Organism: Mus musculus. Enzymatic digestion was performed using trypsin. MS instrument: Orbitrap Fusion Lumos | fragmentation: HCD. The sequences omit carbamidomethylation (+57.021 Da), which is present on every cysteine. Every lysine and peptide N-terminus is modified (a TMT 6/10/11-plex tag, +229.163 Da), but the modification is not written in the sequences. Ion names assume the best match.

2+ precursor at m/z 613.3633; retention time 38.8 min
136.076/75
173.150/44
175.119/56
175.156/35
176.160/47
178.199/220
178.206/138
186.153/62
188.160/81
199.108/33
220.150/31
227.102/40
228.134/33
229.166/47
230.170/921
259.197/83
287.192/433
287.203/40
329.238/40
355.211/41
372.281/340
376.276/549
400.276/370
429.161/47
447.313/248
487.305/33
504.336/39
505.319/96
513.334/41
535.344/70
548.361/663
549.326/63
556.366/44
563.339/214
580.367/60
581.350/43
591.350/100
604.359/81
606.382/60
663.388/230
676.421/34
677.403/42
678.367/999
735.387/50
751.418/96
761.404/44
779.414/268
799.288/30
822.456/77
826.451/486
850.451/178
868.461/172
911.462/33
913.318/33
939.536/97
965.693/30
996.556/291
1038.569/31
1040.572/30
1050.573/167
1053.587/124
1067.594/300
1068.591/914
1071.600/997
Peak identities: {"376.28": "y1 +K", "447.31": "y2 +A", "548.36": "y3 +T", "663.39": "y4 +D", "826.45": "y5 +Y", "939.54": "y6 +I", "287.19": "b1 +G", "400.28": "b2 +I", "563.34": "b3 +Y", "678.37": "b4 +D", "779.41": "b5 +T", "850.45": "b6 +A", "761.40": "b5-H2O", "259.20": "a1", "372.28": "a2", "535.34": "a3", "751.42": "a5", "822.46": "a6", "604.36": "precursor-H2O(2+)", "136.08": "immonium Y", "230.17": "whole tag"}
Possible identities:
  GIYDTAK (prob. 99%)
PTMs: only the fixed ones; Formula: C50[13C]8H94N10[15N]2O16; Theoretical neutral mass: 1224.7120 Da; Bonds covered: 6 of 6; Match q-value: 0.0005; Source protein: ADP/ATP translocase 2 (Slc25a5, P51881); Species: Mus musculus